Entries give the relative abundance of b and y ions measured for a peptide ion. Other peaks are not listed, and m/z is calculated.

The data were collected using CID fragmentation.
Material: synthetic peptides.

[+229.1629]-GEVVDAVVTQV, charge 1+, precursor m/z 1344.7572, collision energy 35
* <mz>416.234</mz><i>6</i> b2
* <mz>515.303</mz><i>9</i> b3
* <mz>614.371</mz><i>14</i> b4
* <mz>729.398</mz><i>77</i> b5
* <mz>800.435</mz><i>46</i> b6
* <mz>899.504</mz><i>92</i> b7
* <mz>998.572</mz><i>100</i> b8
* <mz>1099.620</mz><i>31</i> b9
* <mz>1227.678</mz><i>44</i> b10

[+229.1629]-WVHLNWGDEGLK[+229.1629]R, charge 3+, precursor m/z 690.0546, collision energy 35
* <mz>326.692</mz><i>7</i> b3^2+
* <mz>351.745</mz><i>17</i> y4^2+
* <mz>383.234</mz><i>3</i> b4^2+
* <mz>416.250</mz><i>100</i> b1
* <mz>440.256</mz><i>12</i> b5^2+
* <mz>473.780</mz><i>8</i> y6^2+
* <mz>502.290</mz><i>4</i> y7^2+
* <mz>515.318</mz><i>24</i> b2
* <mz>532.377</mz><i>2</i> y2
* <mz>533.295</mz><i>14</i> b6^2+
* <mz>561.806</mz><i>2</i> b7^2+
* <mz>595.330</mz><i>13</i> y8^2+
* <mz>619.319</mz><i>15</i> b8^2+
* <mz>645.461</mz><i>4</i> y3
* <mz>652.377</mz><i>41</i> b3
* <mz>683.841</mz><i>5</i> b9^2+
* <mz>702.482</mz><i>6</i> y4
* <mz>708.893</mz><i>23</i> y10^2+
* <mz>712.351</mz><i>2</i> b10^2+
* <mz>765.461</mz><i>15</i> b4
* <mz>768.893</mz><i>6</i> b11^2+
* <mz>777.423</mz><i>54</i> y11^2+
* <mz>826.957</mz><i>43</i> y12^2+
* <mz>831.525</mz><i>14</i> y5
* <mz>879.504</mz><i>8</i> b5
* <mz>946.552</mz><i>10</i> y6
* <mz>947.522</mz><i>34</i> b12^2+
* <mz>1003.573</mz><i>8</i> y7
* <mz>1065.583</mz><i>3</i> b6
* <mz>1122.605</mz><i>2</i> b7
* <mz>1189.653</mz><i>5</i> y8
* <mz>1237.632</mz><i>24</i> b8
* <mz>1303.696</mz><i>4</i> y9
* <mz>1366.674</mz><i>5</i> b9
* <mz>1416.780</mz><i>2</i> y10

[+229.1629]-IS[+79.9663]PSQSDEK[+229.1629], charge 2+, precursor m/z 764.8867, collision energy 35
* <mz>343.254</mz><i>8</i> b1
* <mz>376.276</mz><i>13</i> y1
* <mz>505.318</mz><i>45</i> y2
* <mz>510.253</mz><i>15</i> b2
* <mz>620.345</mz><i>4</i> y3
* <mz>694.337</mz><i>4</i> b4
* <mz>707.377</mz><i>49</i> y4
* <mz>822.396</mz><i>3</i> b5
* <mz>835.436</mz><i>5</i> y5
* <mz>909.428</mz><i>1</i> b6
* <mz>922.468</mz><i>2</i> y6
* <mz>1019.521</mz><i>100</i> y7
* <mz>1024.455</mz><i>23</i> b7
* <mz>1153.498</mz><i>5</i> b8
* <mz>1186.519</mz><i>3</i> y8

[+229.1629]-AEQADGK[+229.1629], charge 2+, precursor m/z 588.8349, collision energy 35
* <mz>301.207</mz><i>9</i> b1
* <mz>376.276</mz><i>6</i> y1
* <mz>430.250</mz><i>19</i> b2
* <mz>433.297</mz><i>100</i> y2
* <mz>548.324</mz><i>12</i> y3
* <mz>558.308</mz><i>17</i> b3
* <mz>619.361</mz><i>10</i> y4
* <mz>629.346</mz><i>9</i> b4
* <mz>744.373</mz><i>97</i> b5
* <mz>747.420</mz><i>15</i> y5
* <mz>801.394</mz><i>2</i> b6
* <mz>876.462</mz><i>11</i> y6

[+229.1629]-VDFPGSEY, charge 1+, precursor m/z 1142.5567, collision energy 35
* <mz>329.239</mz><i>4</i> b1
* <mz>444.266</mz><i>100</i> b2
* <mz>552.230</mz><i>16</i> y5
* <mz>591.334</mz><i>71</i> b3
* <mz>688.387</mz><i>6</i> b4
* <mz>699.298</mz><i>11</i> y6
* <mz>745.408</mz><i>11</i> b5
* <mz>814.325</mz><i>7</i> y7
* <mz>832.440</mz><i>19</i> b6
* <mz>961.483</mz><i>76</i> b7

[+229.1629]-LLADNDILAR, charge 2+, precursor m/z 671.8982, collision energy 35
* <mz>343.254</mz><i>41</i> b1
* <mz>456.338</mz><i>25</i> b2
* <mz>472.324</mz><i>91</i> y4
* <mz>500.775</mz><i>3</i> y9^2+
* <mz>527.375</mz><i>12</i> b3
* <mz>587.351</mz><i>3</i> y5
* <mz>642.402</mz><i>75</i> b4
* <mz>701.394</mz><i>59</i> y6
* <mz>756.445</mz><i>6</i> b5
* <mz>816.421</mz><i>12</i> y7
* <mz>871.472</mz><i>100</i> b6
* <mz>887.458</mz><i>25</i> y8
* <mz>984.556</mz><i>19</i> b7
* <mz>1000.542</mz><i>56</i> y9
* <mz>1097.640</mz><i>12</i> b8
* <mz>1168.677</mz><i>12</i> b9

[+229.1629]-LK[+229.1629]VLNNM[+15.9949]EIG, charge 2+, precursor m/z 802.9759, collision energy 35
* <mz>513.857</mz><i>7</i> b5^2+
* <mz>570.879</mz><i>14</i> b6^2+
* <mz>644.397</mz><i>14</i> b7^2+
* <mz>700.512</mz><i>20</i> b2
* <mz>708.918</mz><i>100</i> b8^2+
* <mz>765.460</mz><i>41</i> b9^2+
* <mz>912.665</mz><i>11</i> b4
* <mz>1026.708</mz><i>7</i> b5
* <mz>1140.750</mz><i>5</i> b6
* <mz>1262.698</mz><i>2</i> y9

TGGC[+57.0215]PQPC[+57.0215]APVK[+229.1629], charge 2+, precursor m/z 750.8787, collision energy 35
* <mz>376.276</mz><i>16</i> y1
* <mz>450.762</mz><i>15</i> y6^2+
* <mz>473.181</mz><i>2</i> b5
* <mz>475.344</mz><i>2</i> y2
* <mz>563.318</mz><i>40</i> y8^2+
* <mz>572.397</mz><i>39</i> y3
* <mz>601.240</mz><i>21</i> b6
* <mz>643.434</mz><i>19</i> y4
* <mz>671.844</mz><i>5</i> y10^2+
* <mz>698.293</mz><i>2</i> b7
* <mz>700.355</mz><i>2</i> y11^2+
* <mz>803.465</mz><i>3</i> y5
* <mz>858.323</mz><i>4</i> b8
* <mz>900.517</mz><i>100</i> y6
* <mz>929.360</mz><i>13</i> b9
* <mz>1028.576</mz><i>2</i> y7
* <mz>1125.629</mz><i>26</i> y8

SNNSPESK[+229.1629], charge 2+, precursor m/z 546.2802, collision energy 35
* <mz>202.082</mz><i>6</i> b2
* <mz>316.125</mz><i>3</i> b3
* <mz>345.205</mz><i>15</i> y4^2+
* <mz>376.276</mz><i>13</i> y1
* <mz>388.721</mz><i>2</i> y5^2+
* <mz>403.157</mz><i>40</i> b4
* <mz>445.743</mz><i>12</i> y6^2+
* <mz>463.308</mz><i>9</i> y2
* <mz>500.210</mz><i>3</i> b5
* <mz>502.764</mz><i>4</i> y7^2+
* <mz>592.350</mz><i>4</i> y3
* <mz>629.253</mz><i>4</i> b6
* <mz>689.403</mz><i>100</i> y4
* <mz>716.285</mz><i>3</i> b7
* <mz>776.435</mz><i>12</i> y5
* <mz>890.478</mz><i>4</i> y6

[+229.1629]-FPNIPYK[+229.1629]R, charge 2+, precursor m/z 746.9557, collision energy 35
* <mz>377.239</mz><i>36</i> b1
* <mz>474.291</mz><i>1</i> b2
* <mz>532.377</mz><i>1</i> y2
* <mz>558.840</mz><i>27</i> y7^2+
* <mz>588.334</mz><i>8</i> b3
* <mz>659.900</mz><i>7</i> b7^2+
* <mz>695.440</mz><i>2</i> y3
* <mz>701.418</mz><i>16</i> b4
* <mz>792.493</mz><i>26</i> y4
* <mz>905.577</mz><i>4</i> y5
* <mz>961.534</mz><i>3</i> b6
* <mz>1019.620</mz><i>3</i> y6
* <mz>1116.673</mz><i>100</i> y7
* <mz>1318.792</mz><i>9</i> b7

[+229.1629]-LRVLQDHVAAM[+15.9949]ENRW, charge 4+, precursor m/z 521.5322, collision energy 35
* <mz>205.097</mz><i>2</i> y1
* <mz>343.254</mz><i>1</i> b1
* <mz>361.198</mz><i>1</i> y2
* <mz>364.556</mz><i>25</i> b7^3+
* <mz>376.163</mz><i>4</i> y5^2+
* <mz>377.178</mz><i>3</i> y9^3+
* <mz>397.578</mz><i>44</i> b8^3+
* <mz>411.682</mz><i>13</i> y6^2+
* <mz>415.521</mz><i>5</i> y10^3+
* <mz>420.287</mz><i>2</i> b5^2+
* <mz>421.257</mz><i>66</i> b9^3+
* <mz>444.936</mz><i>46</i> b10^3+
* <mz>447.200</mz><i>8</i> y7^2+
* <mz>458.207</mz><i>1</i> y11^3+
* <mz>475.241</mz><i>20</i> y3
* <mz>477.800</mz><i>36</i> b6^2+
* <mz>493.948</mz><i>16</i> b11^3+
* <mz>495.902</mz><i>3</i> y12^3+
* <mz>496.735</mz><i>10</i> y8^2+
* <mz>499.355</mz><i>3</i> b2
* <mz>536.962</mz><i>11</i> b12^3+
* <mz>546.330</mz><i>100</i> b7^2+
* <mz>565.264</mz><i>2</i> y9^2+
* <mz>574.977</mz><i>3</i> b13^3+
* <mz>580.958</mz><i>1</i> y14^3+
* <mz>595.864</mz><i>33</i> b8^2+
* <mz>598.424</mz><i>3</i> b3
* <mz>604.284</mz><i>15</i> y4
* <mz>622.777</mz><i>4</i> y10^2+
* <mz>627.010</mz><i>12</i> b14^3+
* <mz>631.383</mz><i>26</i> b9^2+
* <mz>666.901</mz><i>21</i> b10^2+
* <mz>740.419</mz><i>1</i> b11^2+
* <mz>751.319</mz><i>13</i> y5
* <mz>804.940</mz><i>1</i> b12^2+
* <mz>822.356</mz><i>22</i> y6
* <mz>893.393</mz><i>15</i> y7
* <mz>954.593</mz><i>1</i> b6